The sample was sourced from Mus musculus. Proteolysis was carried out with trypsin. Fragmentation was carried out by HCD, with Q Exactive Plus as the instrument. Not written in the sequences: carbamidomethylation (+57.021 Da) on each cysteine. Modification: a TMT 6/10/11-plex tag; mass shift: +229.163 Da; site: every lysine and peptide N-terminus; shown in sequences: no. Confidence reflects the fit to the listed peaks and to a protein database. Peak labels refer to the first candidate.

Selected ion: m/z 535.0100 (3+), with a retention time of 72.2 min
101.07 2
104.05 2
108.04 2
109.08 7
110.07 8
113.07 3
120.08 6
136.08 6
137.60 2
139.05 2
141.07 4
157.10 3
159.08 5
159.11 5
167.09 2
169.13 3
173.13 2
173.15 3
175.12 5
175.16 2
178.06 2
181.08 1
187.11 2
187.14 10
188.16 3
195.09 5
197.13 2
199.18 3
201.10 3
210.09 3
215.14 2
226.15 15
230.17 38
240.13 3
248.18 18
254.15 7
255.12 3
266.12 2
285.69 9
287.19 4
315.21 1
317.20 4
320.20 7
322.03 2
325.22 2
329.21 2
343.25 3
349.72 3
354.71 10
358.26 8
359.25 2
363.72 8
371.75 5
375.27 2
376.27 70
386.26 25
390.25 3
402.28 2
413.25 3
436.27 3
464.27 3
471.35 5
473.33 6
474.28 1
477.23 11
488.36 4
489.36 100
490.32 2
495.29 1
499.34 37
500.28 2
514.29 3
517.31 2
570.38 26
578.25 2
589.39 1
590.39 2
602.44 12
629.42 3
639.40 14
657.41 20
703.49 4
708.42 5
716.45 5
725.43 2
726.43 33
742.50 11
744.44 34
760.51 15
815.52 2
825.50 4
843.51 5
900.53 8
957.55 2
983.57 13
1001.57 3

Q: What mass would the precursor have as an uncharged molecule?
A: From (m/z − 1.00728) × 3 we get 1602.008 Da.

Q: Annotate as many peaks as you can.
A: 376.27 y1 +K, 489.36 y2 +L, 602.44 y3 +I, 703.49 y4 +T, 760.51 y5 +G, 287.19 b1 +G, 386.26 b2 +V, 499.34 b3 +I, 570.38 b4 +A, 657.41 b5 +S, 744.44 b6 +S, 843.51 b7 +V, 900.53 b8 +G, 1001.57 b9 +T, 359.25 y1-NH3, 742.50 y5-H2O, 371.75 y5-H2O(2+), 639.40 b5-H2O, 726.43 b6-H2O, 825.50 b7-H2O, 983.57 b9-H2O, 358.26 a2, 471.35 a3, 629.42 a5, 716.45 a6, 815.52 a7, 141.07 internal-AS-H2O, 157.10 internal-VG, 159.08 internal-AS, 159.11 internal-SV-CO, 187.11 internal-SV, 187.14 internal-TI-CO, 197.13 internal-TI-H2O, 215.14 internal-TI, 230.17 intact tag

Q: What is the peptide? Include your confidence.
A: GVIASSVGTILK, probability 99%

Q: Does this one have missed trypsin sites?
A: Missed cleavages: none.

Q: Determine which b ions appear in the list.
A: b1, b2, b3, b4, b5, b6, b7, b8 and b9.

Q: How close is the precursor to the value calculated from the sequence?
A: Against the calculated m/z of 535.0113, the error is -2.5 ppm.